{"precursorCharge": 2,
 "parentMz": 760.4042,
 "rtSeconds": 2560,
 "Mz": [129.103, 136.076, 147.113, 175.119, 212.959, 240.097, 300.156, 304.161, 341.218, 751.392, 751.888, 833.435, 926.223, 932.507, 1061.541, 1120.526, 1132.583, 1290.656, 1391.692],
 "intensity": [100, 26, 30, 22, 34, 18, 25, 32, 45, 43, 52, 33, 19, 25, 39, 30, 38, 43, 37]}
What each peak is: {"175.12": "y1 +R", "304.16": "y2 +E", "833.44": "y7", "932.51": "y8 +V", "1061.54": "y9 +E", "1132.58": "y10 +A", "1290.66": "y12 +GT", "1391.69": "y13 +T", "751.39": "prec-18^2", "751.89": "prec-17^2", "300.16": "internal AEV"}
Putative peptide: KTGTAEVSSILEER
How sure: 99%
Alternative assignments: none close
Mass error: +3.2 ppm | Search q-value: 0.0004 | Neutral mass: 1518.794 Da | Cleavage: one end was not made by the enzyme | Residues the ladder does not order: G3-T4, S8-E12

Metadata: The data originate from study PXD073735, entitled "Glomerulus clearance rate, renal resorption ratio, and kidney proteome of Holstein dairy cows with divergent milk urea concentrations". Sample organism: Bos taurus. The sample: strain: German Holstein; material: kidney cortex and medulla; medium: total mixed ration, 15% crude protein. The peptides come from proteins digested with trypsin. The data come from Q Exactive HF.